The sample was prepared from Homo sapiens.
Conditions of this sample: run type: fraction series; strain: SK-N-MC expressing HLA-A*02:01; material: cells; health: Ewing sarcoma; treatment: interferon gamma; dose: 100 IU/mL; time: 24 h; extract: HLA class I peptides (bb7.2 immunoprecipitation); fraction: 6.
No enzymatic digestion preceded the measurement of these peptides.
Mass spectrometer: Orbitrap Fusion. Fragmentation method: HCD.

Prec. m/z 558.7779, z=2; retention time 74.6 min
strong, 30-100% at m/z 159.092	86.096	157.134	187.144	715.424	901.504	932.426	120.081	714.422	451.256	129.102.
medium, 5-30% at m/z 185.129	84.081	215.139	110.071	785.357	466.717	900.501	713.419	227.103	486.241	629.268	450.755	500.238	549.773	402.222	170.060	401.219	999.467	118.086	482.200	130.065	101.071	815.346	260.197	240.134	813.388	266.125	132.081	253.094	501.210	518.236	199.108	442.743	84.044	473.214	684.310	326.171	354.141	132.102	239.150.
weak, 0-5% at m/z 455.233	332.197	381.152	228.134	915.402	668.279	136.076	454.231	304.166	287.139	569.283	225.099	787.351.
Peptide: ALFTDHQWV [0.99]
Mods: none
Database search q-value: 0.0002
Precursor neutral mass: 1115.541 Da
Order not shown by the fragments: A1-L2, H6-Q7
Explained peaks: 84.044 = imm Q-NH3, 86.096 = imm L/I, 101.071 = imm Q, 110.071 = imm H, 118.086 = y1+, 120.081 = imm F, 157.134 = a2+, 159.092 = imm W, 185.129 = b2+, 225.099 = internal DH-CO, 253.094 = internal DH, 266.125 = internal HQ, 304.166 = y2+, 332.197 = b3+, 354.141 = internal TDH, 381.152 = internal DHQ, 466.717 = y7++, 482.200 = internal TDHQ, 500.238 = b8++, 501.210 = internal FTDH, 549.773 = p-H2O++, 569.283 = y4+, 684.310 = y5+, 785.357 = y6+, 813.388 = b7+, 915.402 = y7-NH3+, 932.426 = y7+, 999.467 = b8+